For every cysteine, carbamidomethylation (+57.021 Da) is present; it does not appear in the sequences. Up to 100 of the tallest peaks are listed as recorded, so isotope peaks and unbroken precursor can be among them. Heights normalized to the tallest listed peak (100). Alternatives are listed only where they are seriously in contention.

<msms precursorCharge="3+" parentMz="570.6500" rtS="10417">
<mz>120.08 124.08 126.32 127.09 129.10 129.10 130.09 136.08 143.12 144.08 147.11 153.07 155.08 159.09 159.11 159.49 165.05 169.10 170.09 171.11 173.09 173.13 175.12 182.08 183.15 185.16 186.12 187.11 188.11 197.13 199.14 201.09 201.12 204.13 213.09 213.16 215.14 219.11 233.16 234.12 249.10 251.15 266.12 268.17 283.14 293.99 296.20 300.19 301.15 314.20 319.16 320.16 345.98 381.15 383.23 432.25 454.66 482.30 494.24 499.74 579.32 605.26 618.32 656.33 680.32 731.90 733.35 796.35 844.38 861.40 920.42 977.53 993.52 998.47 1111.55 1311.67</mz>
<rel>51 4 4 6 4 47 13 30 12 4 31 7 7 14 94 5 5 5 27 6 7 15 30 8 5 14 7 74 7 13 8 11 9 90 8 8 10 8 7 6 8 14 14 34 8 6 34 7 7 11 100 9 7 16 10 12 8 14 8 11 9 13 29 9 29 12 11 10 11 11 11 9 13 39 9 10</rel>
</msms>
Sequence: VSVLTVLHQDWLN(deam)GK
Confidence: probable, 90%
PTMs: deamidation on N13
Theoretical neutral mass: 1708.9148 Da
Matched intensity: 67%
Bonds covered: 11 of 14
Peak annotations: 129.10: y1-H2O | 130.09: y1-NH3 | 147.11: y1 | 159.09: Imm-W | 159.11: a2 | 169.10: b2-H2O | 173.13: internal TV-CO | 185.16: internal VL-CO | 186.12: y2-H2O | 187.11: b2 | 188.11: b2 M+1 | 197.13: internal LT-H2O | 201.12: internal TV | 204.13: y2 | 213.16: internal VL | 215.14: internal LT | 251.15: internal LH | 266.12: internal HQ | 268.17: b3-H2O | 296.20: internal VLT-H2O | 300.19: internal SVL | 301.15: y5-NH3^2 | 314.20: internal VLT | 319.16: y3 | 320.16: y3 M+1 | 381.15: internal HQD | 432.25: y4 | 482.30: b5-H2O | 494.24: internal LHQD | 499.74: y8^2 | 618.32: y5 | 656.33: y11^2 | 733.35: y6 | 844.38: y7-NH3 | 861.40: y7 | 998.47: y8 | 1111.55: y9 | 1311.67: y11

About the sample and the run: Sample source (organism): Homo sapiens. Sample conditions: material: colon mucosa biopsy (sigmoid); clinical group: ulcerative colitis (non-inflamed tissue); method: nanoLC C18, Q Exactive Plus, positive DDA, label-free. Peptide fragmentation: HCD.